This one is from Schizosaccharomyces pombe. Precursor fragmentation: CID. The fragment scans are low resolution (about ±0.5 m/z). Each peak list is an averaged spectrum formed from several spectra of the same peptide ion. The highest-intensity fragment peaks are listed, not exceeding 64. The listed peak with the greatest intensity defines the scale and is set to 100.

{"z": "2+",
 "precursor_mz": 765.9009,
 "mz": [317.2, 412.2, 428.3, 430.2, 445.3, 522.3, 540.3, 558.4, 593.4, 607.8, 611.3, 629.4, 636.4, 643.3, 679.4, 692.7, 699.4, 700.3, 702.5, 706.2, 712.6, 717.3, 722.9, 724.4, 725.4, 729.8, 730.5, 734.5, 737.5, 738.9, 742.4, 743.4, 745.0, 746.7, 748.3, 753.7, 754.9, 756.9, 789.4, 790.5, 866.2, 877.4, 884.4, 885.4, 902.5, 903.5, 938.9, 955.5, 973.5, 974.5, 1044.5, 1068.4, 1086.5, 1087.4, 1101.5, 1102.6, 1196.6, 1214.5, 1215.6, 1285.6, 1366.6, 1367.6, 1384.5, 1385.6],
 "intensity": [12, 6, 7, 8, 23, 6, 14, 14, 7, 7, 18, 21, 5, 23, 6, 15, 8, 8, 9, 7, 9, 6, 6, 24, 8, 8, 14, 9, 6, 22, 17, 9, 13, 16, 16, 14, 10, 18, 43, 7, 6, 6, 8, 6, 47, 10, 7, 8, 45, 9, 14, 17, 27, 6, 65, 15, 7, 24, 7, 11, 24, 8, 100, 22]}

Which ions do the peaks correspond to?
445.3 y4; 558.4 y5 +L; 629.4 y6 +A; 789.4 y7 +C(cam); 902.5 y8 +L; 973.5 y9 +A; 1044.5 y10 +A; 1101.5 y11 +G; 607.8 y12^2+ +I; 636.4 y13^2+ +G; 430.2 b5; 742.4 b9; 1086.5 b12 +C(cam)AL; 1285.6 b14 +QA; 1384.5 b15 +V; 428.3 y4-NH3; 699.4 y15-H2O^2+; 412.2 b5-H2O; 724.4 b9-H2O; 1068.4 b12-H2O; 1366.6 b15-H2O; 317.2 y3 or b4; 540.3 b7-H2O or y5-H2O; 611.3 b8-H2O or y6-H2O; 1214.5 b13 or y12; 756.9 parent-H2O^2+; 725.4 b9-H2O iso1; 743.4 b9 iso1; 790.5 y7 iso1; 903.5 y8 iso1; 974.5 y9 iso1; 1087.4 b12 iso1; 1102.6 y11 iso1; 1385.6 b15 iso1

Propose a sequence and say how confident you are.
DGSGIGAALC(cam)ALQAVK
Confidence in the match: high
Alternative assignments: n/a

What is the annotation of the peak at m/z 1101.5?
Peak at m/z 1101.5, assigned y11: the last 11 residues (GAALCALQAVK), charge 1+.